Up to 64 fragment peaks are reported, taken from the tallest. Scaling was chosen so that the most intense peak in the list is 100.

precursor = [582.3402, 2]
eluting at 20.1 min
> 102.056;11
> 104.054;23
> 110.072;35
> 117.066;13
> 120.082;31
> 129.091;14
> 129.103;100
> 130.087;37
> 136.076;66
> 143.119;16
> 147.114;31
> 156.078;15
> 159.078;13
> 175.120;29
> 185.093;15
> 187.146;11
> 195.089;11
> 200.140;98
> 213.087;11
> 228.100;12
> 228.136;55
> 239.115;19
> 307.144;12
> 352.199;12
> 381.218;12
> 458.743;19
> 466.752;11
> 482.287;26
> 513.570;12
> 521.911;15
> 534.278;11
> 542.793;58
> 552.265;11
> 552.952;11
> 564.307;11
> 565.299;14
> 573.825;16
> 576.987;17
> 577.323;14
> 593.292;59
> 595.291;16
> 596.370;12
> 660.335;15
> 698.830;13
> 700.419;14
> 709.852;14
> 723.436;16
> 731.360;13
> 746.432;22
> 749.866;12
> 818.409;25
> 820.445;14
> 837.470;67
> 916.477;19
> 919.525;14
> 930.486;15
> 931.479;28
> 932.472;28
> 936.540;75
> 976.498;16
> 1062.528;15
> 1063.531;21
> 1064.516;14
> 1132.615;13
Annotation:
156.078	y1
482.287	y4
723.436	y6
837.470	y7
936.540	y8
228.136	b2
820.445	y7-NH3
919.525	y8-NH3
200.140	a2
573.825	precursor-NH3(2+)
110.072	immonium H
Potential peptides: {"NIVNQLGLRH": 0.99}
Mods: none
Molecular formula: C50H86N18O14
Calculated monoisotopic mass: 1162.6571 Da
Matched intensity: 28%
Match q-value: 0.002
Source protein: Small ribosomal subunit protein uS15 (rpsO, A0A8S0VY29)
Protein positions: 79-88
Species: Acididesulfobacillus acetoxydans
Neutral mass: 1162.666 Da
Residues the ladder does not order: N1-I2, Q5-L6, G7-R9

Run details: The biological source of the sample is Acididesulfobacillus acetoxydans. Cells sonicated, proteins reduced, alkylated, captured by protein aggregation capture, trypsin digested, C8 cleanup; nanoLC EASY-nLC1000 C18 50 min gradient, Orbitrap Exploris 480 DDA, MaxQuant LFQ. Conditions of this sample: strain: DSM 29876; material: cells; medium: anoxic basal medium with glycerol and yeast extract; time: mid-exponential phase; treatment: sulfate as electron acceptor (20 mM sulfate). The protease used was trypsin. How were the spectra acquired? On Orbitrap Exploris 480, using HCD.